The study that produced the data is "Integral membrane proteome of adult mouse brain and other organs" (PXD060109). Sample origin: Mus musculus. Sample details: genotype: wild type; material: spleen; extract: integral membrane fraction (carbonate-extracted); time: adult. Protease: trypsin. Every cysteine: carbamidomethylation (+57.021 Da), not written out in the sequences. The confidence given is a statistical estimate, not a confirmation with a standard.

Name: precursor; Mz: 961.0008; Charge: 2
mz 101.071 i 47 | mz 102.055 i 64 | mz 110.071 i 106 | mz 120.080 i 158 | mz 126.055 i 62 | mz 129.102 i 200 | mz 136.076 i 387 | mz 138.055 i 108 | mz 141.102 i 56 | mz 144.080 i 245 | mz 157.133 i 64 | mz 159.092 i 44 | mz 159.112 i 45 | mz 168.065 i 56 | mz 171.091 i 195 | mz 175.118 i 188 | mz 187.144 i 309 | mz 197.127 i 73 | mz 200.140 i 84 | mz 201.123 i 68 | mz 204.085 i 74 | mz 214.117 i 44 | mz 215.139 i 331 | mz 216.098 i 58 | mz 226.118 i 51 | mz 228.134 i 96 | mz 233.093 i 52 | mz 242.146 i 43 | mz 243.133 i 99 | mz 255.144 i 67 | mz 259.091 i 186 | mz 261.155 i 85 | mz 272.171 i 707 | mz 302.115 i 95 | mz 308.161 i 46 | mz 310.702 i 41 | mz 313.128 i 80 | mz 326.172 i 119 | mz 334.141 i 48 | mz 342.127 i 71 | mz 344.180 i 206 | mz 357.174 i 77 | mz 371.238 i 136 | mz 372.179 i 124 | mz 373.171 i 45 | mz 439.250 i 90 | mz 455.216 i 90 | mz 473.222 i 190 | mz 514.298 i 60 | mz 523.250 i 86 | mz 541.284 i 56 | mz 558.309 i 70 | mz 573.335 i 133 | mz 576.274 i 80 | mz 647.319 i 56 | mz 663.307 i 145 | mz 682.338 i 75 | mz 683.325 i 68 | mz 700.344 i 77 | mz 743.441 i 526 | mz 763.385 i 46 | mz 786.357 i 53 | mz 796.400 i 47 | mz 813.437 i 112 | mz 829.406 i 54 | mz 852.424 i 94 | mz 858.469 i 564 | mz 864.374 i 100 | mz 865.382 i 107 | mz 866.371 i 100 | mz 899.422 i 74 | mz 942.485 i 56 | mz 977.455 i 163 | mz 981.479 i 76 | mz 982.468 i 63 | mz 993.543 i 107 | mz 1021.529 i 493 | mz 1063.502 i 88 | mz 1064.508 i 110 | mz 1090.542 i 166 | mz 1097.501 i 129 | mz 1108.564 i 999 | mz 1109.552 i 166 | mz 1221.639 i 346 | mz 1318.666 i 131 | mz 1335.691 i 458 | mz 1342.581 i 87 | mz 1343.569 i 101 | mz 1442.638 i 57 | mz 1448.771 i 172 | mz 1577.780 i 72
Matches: {"TLEELNLSYN[Deamidated]GITTVPR": "99%"}
Molecular formula: C84H137N21O30
Theoretical neutral mass: 1919.9840 Da
Precursor mass error: +1.6 ppm
Matched intensity: 62%
Bond coverage: 13 of 16
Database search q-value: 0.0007
Protein: Toll-like receptor 9 (Tlr9, Q9EQU3)
Organism: Mus musculus
Neutral mass: 1919.987 Da
Residues the ladder does not order: T1-L2, G11-I12
Peak assignments:
ion	m/z
y(1)	175.118
y(2)	272.171
y(3)	371.238
y(5)	573.335
y(7)	743.441
y(8)	858.469
y(9)	1021.529
y(10)	1108.564
y(11)	1221.639
y(12)	1335.691
y(13)	1448.771
b(2)	215.139
b(3)	344.180
b(4)	473.222
b(6)	700.344
b(7)	813.437
y(2)-NH3	255.144
y(10)-H2O	1090.542
y(12)-NH3	1318.666
b(2)-H2O	197.127
b(3)-H2O	326.172
b(4)-H2O	455.216
b(6)-H2O	682.338
b(6)-NH3	683.325
b(7)-NH3	796.400
a(2)	187.144
internal-LN-CO	200.140
internal-LS	201.123
internal-LN	228.134
internal-LE	243.133
internal-EE	259.091
internal-ELN	357.174
E immonium	102.055
Y immonium	136.076